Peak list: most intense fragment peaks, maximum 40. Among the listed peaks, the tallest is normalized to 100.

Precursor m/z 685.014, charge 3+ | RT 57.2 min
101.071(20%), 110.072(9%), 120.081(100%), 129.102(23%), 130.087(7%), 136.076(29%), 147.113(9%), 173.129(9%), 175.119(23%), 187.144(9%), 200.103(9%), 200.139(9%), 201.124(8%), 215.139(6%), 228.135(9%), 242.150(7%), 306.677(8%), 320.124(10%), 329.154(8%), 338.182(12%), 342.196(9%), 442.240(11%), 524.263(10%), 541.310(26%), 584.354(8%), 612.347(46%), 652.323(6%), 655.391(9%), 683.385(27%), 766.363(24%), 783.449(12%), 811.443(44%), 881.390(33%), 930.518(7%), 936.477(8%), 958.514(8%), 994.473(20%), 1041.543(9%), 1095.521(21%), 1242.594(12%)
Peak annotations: y(1) at 175.119 | y(2) at 338.182 | y(3) at 524.263 | y(4) at 652.323 | y(5) at 766.363 | y(6) at 881.390 | y(7) at 994.473 | y(8) at 1095.521 | y(9) at 1242.594 | b(3) at 329.154 | b(4) at 442.240 | b(5) at 541.310 | b(6) at 612.347 | b(6)++ at 306.677 | b(7) at 683.385 | b(7)++ at 342.196 | b(8) at 811.443 | b(9) at 958.514 | b(10)-H2O at 1041.543 | a(6) at 584.354 | a(7) at 655.391 | a(8) at 783.449 | a(9) at 930.518 | internal TL-CO at 187.144 | internal AQ at 200.103 | internal TL at 215.139 | internal VAA at 242.150 | immonium Q at 101.071 | immonium F at 120.081 | immonium Y at 136.076
Match: RGDLVAAQFTLDNQWYR
Assignment confidence: 0.99
Close rivals: none
Modifications: none
Molecular formula: C92H137N27O27
Theoretical neutral mass: 2052.0177 Da
Matched intensity: 85%
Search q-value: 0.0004
Protein: Staphylococcal nuclease domain-containing protein 1 (Tudor-SN, Q9W0S7)
Location: 752-768
Organism: Drosophila melanogaster

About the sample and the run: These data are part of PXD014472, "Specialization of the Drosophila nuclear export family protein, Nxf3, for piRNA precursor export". The material is from Drosophila melanogaster. The study asks how piRNA precursors from dual-strand clusters in Drosophila ovaries are exported from the nucleus, and identifies Bootlegger and Nxf3 as required factors. Nxf3 was immunoprecipitated from wild-type ovaries and its co-purifying proteins were identified by mass spectrometry. Ovaries from about 100 w1118 flies lysed in RIPA buffer, Nxf3 immunoprecipitated with an antibody on protein A/G magnetic beads, trypsin-digested on beads, analysed on a Q Exactive HF and searched with SequestHT in Proteome Discoverer 2.2. The sample: strain: w1118; material: ovary; genotype: wild type (control); time: 3-5 days old; treatment: Nxf3 immunoprecipitation; extract: anti-Nxf3 immunoprecipitate, on-bead trypsin digest. Enzymatic digestion was performed using trypsin. Measured on Q Exactive HF (HCD).